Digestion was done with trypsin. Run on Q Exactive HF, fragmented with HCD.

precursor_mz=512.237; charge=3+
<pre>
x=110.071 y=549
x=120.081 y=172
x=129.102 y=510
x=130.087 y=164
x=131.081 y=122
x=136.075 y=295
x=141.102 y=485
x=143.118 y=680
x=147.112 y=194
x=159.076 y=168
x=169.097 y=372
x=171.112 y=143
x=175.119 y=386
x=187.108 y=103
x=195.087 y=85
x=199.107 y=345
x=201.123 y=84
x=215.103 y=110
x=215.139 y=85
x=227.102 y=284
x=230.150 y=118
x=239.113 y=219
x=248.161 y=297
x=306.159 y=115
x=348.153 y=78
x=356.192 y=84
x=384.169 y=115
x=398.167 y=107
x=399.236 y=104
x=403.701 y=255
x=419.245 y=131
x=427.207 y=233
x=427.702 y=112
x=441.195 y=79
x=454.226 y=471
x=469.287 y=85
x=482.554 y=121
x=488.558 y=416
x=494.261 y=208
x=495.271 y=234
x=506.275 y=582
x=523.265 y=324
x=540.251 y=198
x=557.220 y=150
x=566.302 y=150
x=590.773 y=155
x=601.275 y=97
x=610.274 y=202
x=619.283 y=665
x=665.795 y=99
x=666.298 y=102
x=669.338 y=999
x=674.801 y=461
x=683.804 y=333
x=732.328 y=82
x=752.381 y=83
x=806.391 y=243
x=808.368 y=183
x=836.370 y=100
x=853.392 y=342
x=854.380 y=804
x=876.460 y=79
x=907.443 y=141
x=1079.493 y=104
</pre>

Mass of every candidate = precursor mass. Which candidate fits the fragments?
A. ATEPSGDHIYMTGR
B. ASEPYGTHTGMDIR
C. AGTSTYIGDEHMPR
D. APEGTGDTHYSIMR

D fits best. Matched b and y fragment ions: 3 for A, 3 for B, 2 for C and 16 for D.

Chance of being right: 99%
Peaks accounted for: 110.071 Imm-H, 131.081 internal GT-CO, 136.075 Imm-Y, 141.102 a2+, 159.076 internal GT, 169.097 b2+, 175.119 y1+, 199.107 internal PE-CO, 201.123 internal SI, 227.102 internal PE, 239.113 internal TH, 306.159 y2+, 403.701 y6++, 419.245 y3+, 454.226 y7++, 488.558 y13+++, 506.275 y4+, 540.251 y9++, 557.220 internal PEGTGD, 590.773 y10++, 610.274 y11-H2O++, 619.283 y11++, 669.338 y5+, 674.801 y12-H2O++, 683.804 y12++, 732.328 y13++, 806.391 y6+, 907.443 y7+, 1079.493 y9+